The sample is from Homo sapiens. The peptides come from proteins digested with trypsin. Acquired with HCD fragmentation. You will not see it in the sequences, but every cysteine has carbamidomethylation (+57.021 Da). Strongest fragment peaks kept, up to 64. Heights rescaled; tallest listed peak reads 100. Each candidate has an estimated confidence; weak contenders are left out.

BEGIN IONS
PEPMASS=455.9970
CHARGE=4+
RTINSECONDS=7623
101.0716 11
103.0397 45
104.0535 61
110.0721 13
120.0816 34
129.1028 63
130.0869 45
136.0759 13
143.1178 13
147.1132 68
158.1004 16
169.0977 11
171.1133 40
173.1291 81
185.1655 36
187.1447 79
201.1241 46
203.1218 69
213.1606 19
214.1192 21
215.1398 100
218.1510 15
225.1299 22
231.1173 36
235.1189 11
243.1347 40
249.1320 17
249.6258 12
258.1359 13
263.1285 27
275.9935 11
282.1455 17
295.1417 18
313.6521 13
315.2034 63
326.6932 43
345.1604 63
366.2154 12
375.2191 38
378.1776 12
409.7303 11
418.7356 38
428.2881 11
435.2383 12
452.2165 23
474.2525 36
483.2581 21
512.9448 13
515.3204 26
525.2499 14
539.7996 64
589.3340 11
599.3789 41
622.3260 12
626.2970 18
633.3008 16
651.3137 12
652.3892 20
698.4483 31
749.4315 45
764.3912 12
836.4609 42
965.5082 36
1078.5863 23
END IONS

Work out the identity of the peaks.
* 147.1132 = y1
* 218.1510 = y2
* 315.2034 = y3
* 428.2881 = y4
* 515.3204 = y5
* 326.6932 = y6²⁺
* 749.4315 = y7
* 375.2191 = y7²⁺
* 836.4609 = y8
* 418.7356 = y8²⁺
* 965.5082 = y9
* 483.2581 = y9²⁺
* 1078.5863 = y10
* 539.7996 = y10²⁺
* 589.3340 = y11²⁺
* 231.1173 = b2
* 345.1604 = b3
* 129.1028 = y1-H2O
* 130.0869 = y1-NH3
* 201.1241 = y2-NH3
* 366.2154 = y7-H2O²⁺
* 409.7303 = y8-H2O²⁺
* 474.2525 = y9-H2O²⁺
* 525.2499 = b5-H2O
* 626.2970 = b6-H2O
* 203.1218 = a2
* 169.0977 = int PA
* 185.1655 = int VL-CO
* 213.1606 = int VL
* 214.1192 = int VN
* 215.1398 = int LE-CO
* 235.1189 = int PH
* 243.1347 = int LE
* 435.2383 = int PHSL
* 104.0535 = immonium M
* 110.0721 = immonium H

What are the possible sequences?
MVNPTTVLESPHSLPAK 0.99

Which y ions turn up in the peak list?
y1, y2, y3, y4, y5, y6, y7, y8, y9, y10 and y11.

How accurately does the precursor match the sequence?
+4.8 ppm, based on a calculated m/z of 455.9948.

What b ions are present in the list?
b2 and b3.

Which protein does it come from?
E3 ubiquitin-protein ligase HUWE1 (HUWE1, Q7Z6Z7), residues 1209 to 1225.